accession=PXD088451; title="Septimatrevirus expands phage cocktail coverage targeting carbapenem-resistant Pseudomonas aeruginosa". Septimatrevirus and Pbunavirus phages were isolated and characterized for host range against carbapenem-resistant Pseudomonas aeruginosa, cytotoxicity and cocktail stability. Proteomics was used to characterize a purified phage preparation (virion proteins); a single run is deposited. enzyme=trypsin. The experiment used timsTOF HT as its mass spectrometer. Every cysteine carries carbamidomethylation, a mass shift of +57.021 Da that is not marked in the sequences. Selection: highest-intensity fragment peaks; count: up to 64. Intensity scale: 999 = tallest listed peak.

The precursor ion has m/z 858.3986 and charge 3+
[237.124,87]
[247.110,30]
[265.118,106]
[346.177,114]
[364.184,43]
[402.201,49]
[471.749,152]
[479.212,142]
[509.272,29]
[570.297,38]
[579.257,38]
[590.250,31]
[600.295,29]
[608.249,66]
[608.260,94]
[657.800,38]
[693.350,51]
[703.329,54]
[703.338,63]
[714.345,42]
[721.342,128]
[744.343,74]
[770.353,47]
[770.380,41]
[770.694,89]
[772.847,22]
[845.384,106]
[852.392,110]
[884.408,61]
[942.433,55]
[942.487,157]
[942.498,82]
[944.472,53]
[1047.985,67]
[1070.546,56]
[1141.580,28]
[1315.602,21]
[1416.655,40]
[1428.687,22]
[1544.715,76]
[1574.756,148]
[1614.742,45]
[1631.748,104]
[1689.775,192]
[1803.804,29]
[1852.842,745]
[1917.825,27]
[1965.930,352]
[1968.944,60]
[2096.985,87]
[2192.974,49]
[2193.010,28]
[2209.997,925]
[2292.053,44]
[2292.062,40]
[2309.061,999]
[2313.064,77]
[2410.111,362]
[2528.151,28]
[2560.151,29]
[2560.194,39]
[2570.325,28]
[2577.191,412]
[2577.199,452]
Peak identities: 509.272: y4, 770.380: y6 +NF, 942.433: y8 +GD, 600.295: y10^2+ +KE, 657.800: y11^2+ +D, 714.345: y12^2+ +L, 1574.756: y13 +F, 1689.775: y14 +D, 845.384: y14^2+, 1852.842: y15 +Y, 1965.930: y16 +I, 1047.985: y17^2+ +E, 2209.997: y18 +D, 2309.061: y19 +V, 2410.111: y20 +T, 265.118: b2 +YT, 364.184: b3 +V, 479.212: b4 +D, 608.260: b5 +E, 721.342: b6 +I, 884.408: b7 +Y, 1631.748: b13, 1803.804: b15 +GD, 1917.825: b16 +N, 2192.974: y18-NH3, 2292.053: y19-NH3, 247.110: b2-H2O, 346.177: b3-H2O, 590.250: b5-H2O, 703.329: b6-H2O, 1614.742: b13-NH3, 237.124: a2, 693.350: a6, 852.392: precursor-H2O^3+
Possible peptides:
1. YTVDEIYDFLDKEGDNFTNFK (very high)
Mods: none
Calculated mass: 2572.1646 Da
Mass error: +3.7 ppm
Share of listed intensity explained: 69%
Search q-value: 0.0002